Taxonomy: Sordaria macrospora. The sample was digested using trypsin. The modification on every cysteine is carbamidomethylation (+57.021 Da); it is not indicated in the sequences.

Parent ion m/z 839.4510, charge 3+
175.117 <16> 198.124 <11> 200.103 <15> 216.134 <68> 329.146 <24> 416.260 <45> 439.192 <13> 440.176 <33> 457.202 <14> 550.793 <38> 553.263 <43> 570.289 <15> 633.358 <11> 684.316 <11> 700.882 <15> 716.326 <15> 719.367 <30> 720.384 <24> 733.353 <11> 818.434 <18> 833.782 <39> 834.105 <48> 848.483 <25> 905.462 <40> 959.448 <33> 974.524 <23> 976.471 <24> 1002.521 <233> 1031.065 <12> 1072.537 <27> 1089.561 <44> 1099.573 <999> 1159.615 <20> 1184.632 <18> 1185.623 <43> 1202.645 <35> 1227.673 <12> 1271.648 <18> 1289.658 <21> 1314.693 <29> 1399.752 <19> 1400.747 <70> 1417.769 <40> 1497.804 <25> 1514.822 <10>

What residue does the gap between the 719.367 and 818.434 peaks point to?
Observed difference: 99.067. Matching residue: valine (V). Residue mass: 99.068.

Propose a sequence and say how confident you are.
#1 QAEQIYKDIISKPPSVTSDAAVR - confident

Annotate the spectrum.
y(11)	1099.573
y(10)	1002.521
b(12)-NH3	1400.747
SK internal	216.134
y(4)	416.260
b(9)	1089.561
b(5)-NH3	553.263
b(10)-NH3	1185.623
b(12)	1417.769
y(9)	905.462
prec-NH3^3+	833.782
b(10)	1202.645
b(8)-NH3	959.448
b(4)-NH3	440.176
y(7)	719.367
y(13)	1314.693
b(9)-NH3	1072.537
b(13)-NH3	1497.804
b(8)	976.471
b(3)	329.146
b(11)	1289.658
b(12)-H2O	1399.752
b(11)-H2O	1271.648
y(8)	818.434
b(10)-H2O	1184.632
y(1)	175.117
b(12)-NH3^2+	700.882
b(2)	200.103
b(5)	570.289
b(6)-NH3	716.326
b(4)	457.202
b(4)-H2O	439.192
y(12)	1227.673
SK-H2O internal	198.124
b(6)	733.353
b(13)	1514.822

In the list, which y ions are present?
y1, y4, y7, y8, y9, y10, y11, y12 and y13.